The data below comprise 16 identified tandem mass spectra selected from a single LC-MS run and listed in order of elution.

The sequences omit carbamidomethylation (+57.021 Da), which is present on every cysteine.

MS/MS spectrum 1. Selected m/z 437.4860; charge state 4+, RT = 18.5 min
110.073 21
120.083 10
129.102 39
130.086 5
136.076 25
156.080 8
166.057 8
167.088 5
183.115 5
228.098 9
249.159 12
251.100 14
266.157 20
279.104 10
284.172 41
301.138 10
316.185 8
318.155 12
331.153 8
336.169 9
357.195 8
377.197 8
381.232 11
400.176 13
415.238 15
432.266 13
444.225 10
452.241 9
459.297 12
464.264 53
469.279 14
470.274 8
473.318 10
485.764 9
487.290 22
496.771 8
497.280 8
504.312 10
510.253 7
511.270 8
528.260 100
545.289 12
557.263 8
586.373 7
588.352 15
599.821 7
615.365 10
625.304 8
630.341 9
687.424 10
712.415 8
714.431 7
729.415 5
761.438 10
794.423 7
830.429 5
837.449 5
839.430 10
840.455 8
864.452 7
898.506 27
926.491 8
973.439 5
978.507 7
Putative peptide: KASSLKVDYNLPM(+15.99)HK - probable, 90%
Monoisotopic mass: 1745.9134 Da; Error: +0.8 ppm; Matched intensity: 44%; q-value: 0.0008; Residues whose order the peaks leave open: K1-L5, K6-D8, N10-L11, P12-M13, H14-K15
Assignments: 284.172 = y2, 528.260 = y4, 487.290 = b5, 415.238 = b8++, 496.771 = b9++, 129.102 = y1-H2O, 130.086 = y1-NH3, 464.264 = y4-CH4SO, 510.253 = y4-H2O, 183.115 = b2-NH3, 469.279 = b5-H2O, 545.289 = b10-NH3++, 110.073 = immonium H, 136.076 = immonium Y

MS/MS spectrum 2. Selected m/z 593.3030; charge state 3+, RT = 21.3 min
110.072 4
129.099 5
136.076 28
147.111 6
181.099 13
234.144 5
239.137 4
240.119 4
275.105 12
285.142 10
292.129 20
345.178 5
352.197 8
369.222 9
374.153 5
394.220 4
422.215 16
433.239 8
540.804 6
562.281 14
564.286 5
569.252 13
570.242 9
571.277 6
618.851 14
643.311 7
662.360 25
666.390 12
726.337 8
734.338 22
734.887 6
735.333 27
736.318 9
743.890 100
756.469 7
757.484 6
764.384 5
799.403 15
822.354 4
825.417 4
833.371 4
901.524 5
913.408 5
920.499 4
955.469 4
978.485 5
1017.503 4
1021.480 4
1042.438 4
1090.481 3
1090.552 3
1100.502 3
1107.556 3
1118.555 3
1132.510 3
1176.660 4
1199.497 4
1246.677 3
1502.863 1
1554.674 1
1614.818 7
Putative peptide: YQYSGVNSGRPVTPPR - probable, 90%
Monoisotopic mass: 1776.8907 Da; Error: -2.0 ppm; Matched intensity: 47%; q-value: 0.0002; Residues whose order the peaks leave open: G5-V6, N7-R10, P11-T13, P14-R16
Assignments: 369.222 = y3, 666.390 = y6, 540.804 = y10++, 618.851 = y12++, 662.360 = y13++, 743.890 = y14++, 1614.818 = y15, 292.129 = b2, 352.197 = y3-NH3, 734.887 = y14-H2O++, 799.403 = y15-NH3++, 275.105 = b2-NH3, 136.076 = immonium Y

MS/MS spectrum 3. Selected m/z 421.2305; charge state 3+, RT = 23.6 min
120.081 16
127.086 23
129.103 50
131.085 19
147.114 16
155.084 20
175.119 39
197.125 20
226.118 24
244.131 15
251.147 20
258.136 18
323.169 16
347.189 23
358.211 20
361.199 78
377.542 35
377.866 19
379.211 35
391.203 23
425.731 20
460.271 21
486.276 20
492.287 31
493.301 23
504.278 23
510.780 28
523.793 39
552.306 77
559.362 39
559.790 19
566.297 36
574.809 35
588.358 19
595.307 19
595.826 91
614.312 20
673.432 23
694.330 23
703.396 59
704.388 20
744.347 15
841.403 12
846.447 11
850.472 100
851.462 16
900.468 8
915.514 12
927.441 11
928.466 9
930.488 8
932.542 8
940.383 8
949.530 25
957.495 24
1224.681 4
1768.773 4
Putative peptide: ASGPVFDKLAEK - secure, 99%
Monoisotopic mass: 1260.6714 Da; Error: -1.4 ppm; Matched intensity: 39%; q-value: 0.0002; Residues whose order the peaks leave open: A10-E11
Assignments: 147.114 = y1, 347.189 = y3, 460.271 = y4, 588.358 = y5, 703.396 = y6, 850.472 = y7, 425.731 = y7++, 949.530 = y8, 523.793 = y9++, 552.306 = y10++, 595.826 = y11++, 129.103 = y1-H2O, 504.278 = internal FDKL, 120.081 = immonium F

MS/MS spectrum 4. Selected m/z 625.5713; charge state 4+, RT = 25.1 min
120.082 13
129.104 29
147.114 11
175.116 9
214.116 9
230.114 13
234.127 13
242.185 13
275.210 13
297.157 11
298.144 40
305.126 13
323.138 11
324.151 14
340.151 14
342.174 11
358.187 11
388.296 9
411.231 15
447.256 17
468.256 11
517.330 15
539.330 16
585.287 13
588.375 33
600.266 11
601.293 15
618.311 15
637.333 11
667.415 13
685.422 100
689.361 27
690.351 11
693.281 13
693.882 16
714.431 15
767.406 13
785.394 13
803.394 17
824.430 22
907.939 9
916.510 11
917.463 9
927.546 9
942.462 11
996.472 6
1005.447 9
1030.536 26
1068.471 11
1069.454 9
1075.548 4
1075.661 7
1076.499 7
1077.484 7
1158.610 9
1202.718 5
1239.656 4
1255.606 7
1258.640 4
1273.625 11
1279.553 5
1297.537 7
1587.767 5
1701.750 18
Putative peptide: GQHGPSM(+15.99)TQQTQKFEIPAELKK - probable, 90%
Monoisotopic mass: 2498.2588 Da; Error: -1.1 ppm; Matched intensity: 39%; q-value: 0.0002; Residues whose order the peaks leave open: G1-Q10, T11-Q12, K13-F14
Assignments: 147.114 = y1, 275.210 = y2, 388.296 = y3, 517.330 = y4, 588.375 = y5, 685.422 = y6, 927.546 = y8, 1202.718 = y10, 1068.471 = b10, 1297.537 = b12, 1701.750 = b15, 907.939 = b16++, 129.104 = y1-H2O, 667.415 = y6-H2O, 693.281 = b7-H2O, 1279.553 = b12-H2O, 298.144 = internal PAE, 120.082 = immonium F

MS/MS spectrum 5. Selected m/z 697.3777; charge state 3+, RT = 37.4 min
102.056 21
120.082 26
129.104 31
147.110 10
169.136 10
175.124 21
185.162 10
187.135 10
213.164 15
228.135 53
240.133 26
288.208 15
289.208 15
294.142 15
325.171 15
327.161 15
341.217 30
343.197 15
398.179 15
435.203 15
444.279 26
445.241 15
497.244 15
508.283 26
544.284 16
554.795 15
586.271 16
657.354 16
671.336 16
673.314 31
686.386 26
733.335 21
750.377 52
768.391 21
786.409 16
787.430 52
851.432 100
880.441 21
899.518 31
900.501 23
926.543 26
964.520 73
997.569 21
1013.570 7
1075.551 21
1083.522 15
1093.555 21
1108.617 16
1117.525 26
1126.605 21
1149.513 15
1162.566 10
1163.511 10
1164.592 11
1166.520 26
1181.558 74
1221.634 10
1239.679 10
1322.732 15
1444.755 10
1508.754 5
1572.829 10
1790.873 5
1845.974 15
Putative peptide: VQIIKGEGTAELTNQM(+15.99)ITK - secure, 99%
Monoisotopic mass: 2089.1089 Da; Error: +1.1 ppm; Matched intensity: 47%; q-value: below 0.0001; Residues whose order the peaks leave open: V1-Q2, I4-K5, G6-T9, N14-Q15, M16-K19
Assignments: 508.283 = y4, 750.377 = y6, 851.432 = y7, 964.520 = y8, 1093.555 = y9, 1164.592 = y10, 1508.754 = y14, 228.135 = b2, 341.217 = b3, 926.543 = b9, 997.569 = b10, 1126.605 = b11, 1239.679 = b12, 129.104 = y1-H2O, 686.386 = y6-CH4SO, 787.430 = y7-CH4SO, 1075.551 = y9-H2O, 1572.829 = y15-CH4SO, 1845.974 = y17-NH3, 1108.617 = b11-H2O, 554.795 = b11-H2O++, 1322.732 = b13-H2O, 102.056 = immonium E

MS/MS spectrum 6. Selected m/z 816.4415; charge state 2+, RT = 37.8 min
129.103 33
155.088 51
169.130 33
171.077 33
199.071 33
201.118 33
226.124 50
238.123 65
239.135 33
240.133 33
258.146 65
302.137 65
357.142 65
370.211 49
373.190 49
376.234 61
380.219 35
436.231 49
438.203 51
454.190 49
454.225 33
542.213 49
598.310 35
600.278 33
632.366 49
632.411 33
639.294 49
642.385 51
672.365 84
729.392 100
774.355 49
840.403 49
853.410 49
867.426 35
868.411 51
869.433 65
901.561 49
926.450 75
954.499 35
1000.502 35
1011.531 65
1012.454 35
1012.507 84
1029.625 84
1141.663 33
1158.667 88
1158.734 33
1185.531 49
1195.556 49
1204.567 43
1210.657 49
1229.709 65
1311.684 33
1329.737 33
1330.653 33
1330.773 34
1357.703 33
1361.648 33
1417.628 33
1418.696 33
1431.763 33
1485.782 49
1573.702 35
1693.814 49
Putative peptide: EATTAEQLRPLFQK - secure, 99%
Monoisotopic mass: 1630.8679 Da; Error: +0.4 ppm; Matched intensity: 23%; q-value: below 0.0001; Residues whose order the peaks leave open: E1-T3, L8-R9, P10-L11
Assignments: 632.366 = y5, 901.561 = y7, 1029.625 = y8, 1158.667 = y9, 1229.709 = y10, 1330.773 = y11, 302.137 = b3, 1000.502 = b9, 1210.657 = b11, 1357.703 = b12, 1485.782 = b13, 129.103 = y1-H2O, 258.146 = y2-NH3

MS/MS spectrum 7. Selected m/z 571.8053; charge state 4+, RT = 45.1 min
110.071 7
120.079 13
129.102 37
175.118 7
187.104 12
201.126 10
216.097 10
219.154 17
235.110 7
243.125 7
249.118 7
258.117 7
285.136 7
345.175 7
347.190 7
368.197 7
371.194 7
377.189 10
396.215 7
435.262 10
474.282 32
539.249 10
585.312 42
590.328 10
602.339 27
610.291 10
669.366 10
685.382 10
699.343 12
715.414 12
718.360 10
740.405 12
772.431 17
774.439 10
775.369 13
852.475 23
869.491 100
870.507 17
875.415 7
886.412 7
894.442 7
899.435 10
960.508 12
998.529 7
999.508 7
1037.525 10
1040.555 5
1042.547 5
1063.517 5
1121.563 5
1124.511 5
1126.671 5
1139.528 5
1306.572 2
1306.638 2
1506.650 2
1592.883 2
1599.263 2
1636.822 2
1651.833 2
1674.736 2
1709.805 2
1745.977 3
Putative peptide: VFHKEFQNAGKEPGLQIWR - probable, 90%
Monoisotopic mass: 2283.1913 Da; Error: +0.4 ppm; Matched intensity: 45%; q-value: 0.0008; Residues whose order the peaks leave open: V1-K11, I17-W18
Assignments: 175.118 = y1, 474.282 = y3, 602.339 = y4, 715.414 = y5, 772.431 = y6, 869.491 = y7, 435.262 = y7++, 998.529 = y8, 585.312 = y4-NH3, 852.475 = y7-NH3, 899.435 = b7-NH3, 699.343 = b12-H2O++, 110.071 = immonium H, 120.079 = immonium F

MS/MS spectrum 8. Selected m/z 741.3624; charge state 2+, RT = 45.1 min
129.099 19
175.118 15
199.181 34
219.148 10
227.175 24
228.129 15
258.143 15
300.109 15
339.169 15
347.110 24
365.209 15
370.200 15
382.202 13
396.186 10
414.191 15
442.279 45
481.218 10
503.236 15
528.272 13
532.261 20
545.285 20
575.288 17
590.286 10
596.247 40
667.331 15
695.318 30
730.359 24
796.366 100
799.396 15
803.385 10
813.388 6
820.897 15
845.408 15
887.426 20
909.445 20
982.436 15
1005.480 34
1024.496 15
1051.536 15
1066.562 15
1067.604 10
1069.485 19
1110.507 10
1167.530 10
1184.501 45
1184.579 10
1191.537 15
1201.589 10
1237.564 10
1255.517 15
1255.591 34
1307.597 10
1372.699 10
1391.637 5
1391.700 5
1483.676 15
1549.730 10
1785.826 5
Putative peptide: LLADCITVCAAM(+15.99)K - secure, 99%
Monoisotopic mass: 1480.7088 Da; Error: +1.0 ppm; Matched intensity: 36%; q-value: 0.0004; Residues whose order the peaks leave open: C9-K13
Assignments: 596.247 = y5, 695.318 = y6, 796.366 = y7, 909.445 = y8, 1069.485 = y9, 1184.501 = y10, 1255.517 = y11, 227.175 = b2, 1005.480 = y9-CH4SO, 1191.537 = y11-CH4SO, 199.181 = a2

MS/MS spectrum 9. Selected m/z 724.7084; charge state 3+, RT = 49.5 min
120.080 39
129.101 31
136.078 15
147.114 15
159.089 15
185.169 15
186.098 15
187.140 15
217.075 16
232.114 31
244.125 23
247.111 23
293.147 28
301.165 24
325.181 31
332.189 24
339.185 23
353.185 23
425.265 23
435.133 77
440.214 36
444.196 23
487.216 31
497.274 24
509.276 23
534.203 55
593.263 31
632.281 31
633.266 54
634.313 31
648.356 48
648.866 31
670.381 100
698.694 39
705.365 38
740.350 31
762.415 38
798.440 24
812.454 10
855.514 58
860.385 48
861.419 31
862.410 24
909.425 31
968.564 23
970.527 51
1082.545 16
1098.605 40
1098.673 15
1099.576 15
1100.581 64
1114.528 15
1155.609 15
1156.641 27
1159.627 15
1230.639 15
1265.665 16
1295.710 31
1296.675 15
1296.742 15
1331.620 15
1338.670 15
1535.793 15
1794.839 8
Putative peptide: QYCVVLDPVGADGKPQLGQK - probable, 90%
Monoisotopic mass: 2171.1045 Da; Error: -0.5 ppm; Matched intensity: 37%; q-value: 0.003; Residues whose order the peaks leave open: Q1-L6, D7-V9, G10-A11, G13-K14, P15-L17, G18-Q19
Assignments: 147.114 = y1, 332.189 = y3, 670.381 = y6, 855.514 = y8, 970.527 = y9, 1098.605 = y11, 705.365 = y14++, 129.101 = y1-H2O, 435.133 = b3-NH3, 534.203 = b4-NH3, 632.281 = b5-H2O, 633.266 = b5-NH3, 860.385 = b7-H2O, 1114.528 = b10-NH3, 440.214 = internal PVGAD, 136.078 = immonium Y

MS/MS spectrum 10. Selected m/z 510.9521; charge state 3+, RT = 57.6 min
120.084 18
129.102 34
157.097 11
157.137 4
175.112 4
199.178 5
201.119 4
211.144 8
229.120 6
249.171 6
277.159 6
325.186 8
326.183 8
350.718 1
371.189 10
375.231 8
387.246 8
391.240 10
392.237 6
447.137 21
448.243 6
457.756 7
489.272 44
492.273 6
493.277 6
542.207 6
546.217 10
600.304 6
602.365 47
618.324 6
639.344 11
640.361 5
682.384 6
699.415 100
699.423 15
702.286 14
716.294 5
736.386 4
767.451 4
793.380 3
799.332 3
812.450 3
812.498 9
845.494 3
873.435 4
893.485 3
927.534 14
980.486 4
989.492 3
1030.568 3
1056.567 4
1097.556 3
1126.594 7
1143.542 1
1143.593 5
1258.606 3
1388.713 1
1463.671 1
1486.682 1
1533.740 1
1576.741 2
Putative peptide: KYLPDFKFTPFK - probable, 90%
Monoisotopic mass: 1529.8282 Da; Error: +4.1 ppm; Matched intensity: 17%; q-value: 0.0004; Residues whose order the peaks leave open: K1-L3, P4-D5, P10-K12
Assignments: 391.240 = y3, 492.273 = y4, 639.344 = y5, 767.451 = y6, 457.756 = y7++, 1126.594 = y9, 129.102 = y1-H2O, 277.159 = y2-NH3, 387.246 = b3-H2O, 600.304 = b5-NH3

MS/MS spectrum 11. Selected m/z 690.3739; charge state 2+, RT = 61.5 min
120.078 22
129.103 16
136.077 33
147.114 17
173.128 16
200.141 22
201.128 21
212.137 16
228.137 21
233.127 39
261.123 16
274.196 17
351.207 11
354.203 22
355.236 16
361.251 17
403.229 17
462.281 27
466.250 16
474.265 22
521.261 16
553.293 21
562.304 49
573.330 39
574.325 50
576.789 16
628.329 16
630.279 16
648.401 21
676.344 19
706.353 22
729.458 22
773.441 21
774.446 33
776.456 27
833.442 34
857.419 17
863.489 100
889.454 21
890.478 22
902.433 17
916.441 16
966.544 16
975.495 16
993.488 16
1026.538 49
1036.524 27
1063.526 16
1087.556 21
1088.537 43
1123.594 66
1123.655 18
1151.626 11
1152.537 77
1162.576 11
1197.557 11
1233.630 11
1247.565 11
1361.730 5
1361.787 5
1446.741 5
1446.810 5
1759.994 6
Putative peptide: (+42.01)-TLPYSQSVTTLK - secure, 99%
Monoisotopic mass: 1378.7344 Da; Error: -0.8 ppm; Matched intensity: 31%; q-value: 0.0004; Residues whose order the peaks leave open: T1-L2, S7-T9, T10-L11
Assignments: 147.114 = y1, 361.251 = y3, 648.401 = y6, 776.456 = y7, 863.489 = y8, 1026.538 = y9, 1123.594 = y10, 562.304 = y10++, 354.203 = b3, 1233.630 = b11, 129.103 = y1-H2O, 553.293 = y10-H2O++, 136.077 = immonium Y

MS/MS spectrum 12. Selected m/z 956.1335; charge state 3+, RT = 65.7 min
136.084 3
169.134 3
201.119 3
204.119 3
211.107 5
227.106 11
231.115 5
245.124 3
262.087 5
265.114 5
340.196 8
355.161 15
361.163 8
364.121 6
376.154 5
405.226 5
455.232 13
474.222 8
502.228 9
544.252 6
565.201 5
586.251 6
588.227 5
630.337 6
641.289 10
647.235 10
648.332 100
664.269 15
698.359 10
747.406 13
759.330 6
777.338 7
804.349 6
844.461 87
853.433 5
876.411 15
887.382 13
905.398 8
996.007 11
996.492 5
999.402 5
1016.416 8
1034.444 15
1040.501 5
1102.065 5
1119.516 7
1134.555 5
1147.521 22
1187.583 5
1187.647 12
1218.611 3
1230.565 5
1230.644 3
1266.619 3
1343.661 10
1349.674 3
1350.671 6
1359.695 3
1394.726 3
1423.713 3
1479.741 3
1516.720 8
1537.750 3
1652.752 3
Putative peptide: SSEM(+15.99)NVLVPNKDGEYTEIPVPEQFK - probable, 90%
Monoisotopic mass: 2865.3742 Da; Error: +1.5 ppm; Matched intensity: 58%; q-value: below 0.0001; Residues whose order the peaks leave open: S1-N5, P9-G13, T16-I18, P21-K25
Assignments: 648.332 = y5, 747.406 = y6, 844.461 = y7, 1187.647 = y10, 1350.671 = y11, 1479.741 = y12, 996.007 = y17++, 1102.065 = y19++, 565.201 = b5, 664.269 = b6, 777.338 = b7, 876.411 = b8, 1516.720 = b14, 630.337 = y5-H2O, 647.235 = b6-NH3, 759.330 = b7-H2O, 262.087 = internal M(+15.99)N, 340.196 = internal PNK, 355.161 = internal PEQ, 364.121 = internal SEM(+15.99), 502.228 = internal PEQF, 641.289 = internal PNKDGE

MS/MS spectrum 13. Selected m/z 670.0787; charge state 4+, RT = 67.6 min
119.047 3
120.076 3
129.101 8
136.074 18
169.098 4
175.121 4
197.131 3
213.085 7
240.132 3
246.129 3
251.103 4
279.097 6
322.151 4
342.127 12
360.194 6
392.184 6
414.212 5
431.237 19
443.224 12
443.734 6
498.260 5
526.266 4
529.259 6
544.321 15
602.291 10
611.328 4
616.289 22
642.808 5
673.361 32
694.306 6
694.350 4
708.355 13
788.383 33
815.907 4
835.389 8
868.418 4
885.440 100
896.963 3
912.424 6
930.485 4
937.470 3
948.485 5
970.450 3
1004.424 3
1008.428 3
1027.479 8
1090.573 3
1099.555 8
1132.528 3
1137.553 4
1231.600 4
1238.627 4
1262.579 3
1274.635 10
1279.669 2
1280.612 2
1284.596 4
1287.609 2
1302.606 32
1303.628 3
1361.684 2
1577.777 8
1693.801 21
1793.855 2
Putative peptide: KVGEDM(+15.99)HTIGFAIYDVPDELAGQR - secure, 99%
Monoisotopic mass: 2676.2854 Da; Error: +0.1 ppm; Matched intensity: 71%; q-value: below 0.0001; Residues whose order the peaks leave open: K1-E4, M6-I9, G10-F11, G22-Q23
Assignments: 175.121 = y1, 360.194 = y3, 431.237 = y4, 544.321 = y5, 673.361 = y6, 788.383 = y7, 885.440 = y8, 443.224 = y8++, 1099.555 = y10, 1262.579 = y11, 1132.528 = y20++, 529.259 = b5, 1027.479 = b9, 1231.600 = b11, 616.289 = b11++, 1302.606 = b12, 708.355 = b13++, 1693.801 = b15, 414.212 = y4-NH3, 868.418 = y8-NH3, 1284.596 = b12-H2O, 642.808 = b12-H2O++, 213.085 = internal PD, 251.103 = internal YD-CO, 279.097 = internal YD, 342.127 = internal PDE, 136.074 = immonium Y

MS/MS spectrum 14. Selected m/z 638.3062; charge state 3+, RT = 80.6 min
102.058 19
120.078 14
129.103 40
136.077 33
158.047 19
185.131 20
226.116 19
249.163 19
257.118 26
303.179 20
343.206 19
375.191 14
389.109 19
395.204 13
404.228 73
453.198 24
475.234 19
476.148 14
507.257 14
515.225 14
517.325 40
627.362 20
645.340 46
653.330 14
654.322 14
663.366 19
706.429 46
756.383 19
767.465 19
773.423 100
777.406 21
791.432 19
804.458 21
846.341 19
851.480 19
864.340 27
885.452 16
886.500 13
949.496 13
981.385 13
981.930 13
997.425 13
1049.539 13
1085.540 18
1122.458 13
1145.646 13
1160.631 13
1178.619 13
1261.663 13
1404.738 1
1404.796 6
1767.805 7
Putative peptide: SDM(+15.99)GSIQEYLQQITGAR - probable, 90%
Monoisotopic mass: 1911.8996 Da; Error: -1.5 ppm; Matched intensity: 37%; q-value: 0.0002; Residues whose order the peaks leave open: S1-Q7, Q11-I13, G15-R17
Assignments: 303.179 = y3, 404.228 = y4, 773.423 = y7, 886.500 = y8, 1178.619 = y10, 864.340 = b8, 627.362 = y6-H2O, 645.340 = y11-NH3++, 389.109 = b4-H2O, 476.148 = b5-H2O, 846.341 = b8-H2O, 1122.458 = b10-H2O, 136.077 = immonium Y

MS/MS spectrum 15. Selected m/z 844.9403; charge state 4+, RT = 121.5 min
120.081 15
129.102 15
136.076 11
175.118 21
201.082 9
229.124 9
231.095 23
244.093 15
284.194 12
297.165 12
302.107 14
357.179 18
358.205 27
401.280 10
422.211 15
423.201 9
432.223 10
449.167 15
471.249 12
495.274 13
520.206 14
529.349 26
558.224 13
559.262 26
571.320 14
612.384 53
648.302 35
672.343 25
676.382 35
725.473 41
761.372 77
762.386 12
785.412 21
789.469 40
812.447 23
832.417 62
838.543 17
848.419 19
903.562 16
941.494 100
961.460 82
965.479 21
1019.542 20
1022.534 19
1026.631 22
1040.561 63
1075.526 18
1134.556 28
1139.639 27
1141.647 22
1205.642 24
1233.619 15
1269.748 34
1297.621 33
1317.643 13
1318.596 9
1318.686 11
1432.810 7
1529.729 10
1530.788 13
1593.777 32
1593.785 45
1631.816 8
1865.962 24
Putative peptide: AALKGELEEVVLGLLM(+15.99)TPAQYDSFLLHGAM(+15.99)K - probable, 90%
Monoisotopic mass: 3375.7458 Da; Error: -4.1 ppm; Matched intensity: 33%; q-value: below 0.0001; Residues whose order the peaks leave open: A1-E8, L12-T17, P18-Q20, S23-L25, G28-K31
Assignments: 422.211 = y4, 559.262 = y5, 672.343 = y6, 1019.542 = y9, 1134.556 = y10, 1297.621 = y11, 1593.777 = y14, 812.447 = b8, 941.494 = b9, 471.249 = b9++, 1040.561 = b10, 1139.639 = b11, 129.102 = y1-H2O, 358.205 = y4-CH4SO, 1233.619 = y11-CH4SO, 1022.534 = b10-H2O, 284.194 = internal LGL, 120.081 = immonium F, 136.076 = immonium Y

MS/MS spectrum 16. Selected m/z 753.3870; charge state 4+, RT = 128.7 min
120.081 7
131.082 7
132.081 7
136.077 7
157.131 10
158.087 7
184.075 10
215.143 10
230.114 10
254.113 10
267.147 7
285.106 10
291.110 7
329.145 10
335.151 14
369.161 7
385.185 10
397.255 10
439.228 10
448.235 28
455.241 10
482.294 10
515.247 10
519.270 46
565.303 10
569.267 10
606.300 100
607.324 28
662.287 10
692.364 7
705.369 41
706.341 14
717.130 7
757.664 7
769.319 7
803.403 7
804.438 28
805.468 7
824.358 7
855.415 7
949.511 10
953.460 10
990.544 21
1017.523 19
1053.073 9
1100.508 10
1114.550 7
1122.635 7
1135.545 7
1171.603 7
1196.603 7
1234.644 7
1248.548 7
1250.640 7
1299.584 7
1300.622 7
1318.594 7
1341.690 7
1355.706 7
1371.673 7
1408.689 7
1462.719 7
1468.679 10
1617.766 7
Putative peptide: FGPSGFSPNVQEAWQKFLSVVVSALCR - probable, 90%
Monoisotopic mass: 3009.5171 Da; Error: +0.6 ppm; Matched intensity: 43%; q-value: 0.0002; Residues whose order the peaks leave open: F1-A13, W14-L18, S19-V20, C26-R27
Assignments: 335.151 = y2, 448.235 = y3, 519.270 = y4, 606.300 = y5, 705.369 = y6, 804.438 = y7, 990.544 = y9, 1318.594 = b13, 662.287 = b7-H2O, 1100.508 = b11-H2O, 329.145 = internal QEA, 439.228 = internal PNVQ, 120.081 = immonium F

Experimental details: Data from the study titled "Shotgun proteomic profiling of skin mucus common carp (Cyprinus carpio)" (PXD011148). The sample was obtained from Cyprinus carpio. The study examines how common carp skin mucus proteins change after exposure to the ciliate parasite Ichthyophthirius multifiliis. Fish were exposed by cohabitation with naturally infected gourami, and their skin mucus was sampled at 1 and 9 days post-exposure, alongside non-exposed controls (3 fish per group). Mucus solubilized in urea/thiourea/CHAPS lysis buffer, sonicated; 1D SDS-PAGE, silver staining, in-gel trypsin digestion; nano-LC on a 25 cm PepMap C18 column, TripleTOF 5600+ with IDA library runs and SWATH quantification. Conditions of this sample: material: skin mucus; treatment: non-exposed control; group: non-exposed control. Peptides were generated by digestion with trypsin. The spectra were recorded on TripleTOF 5600.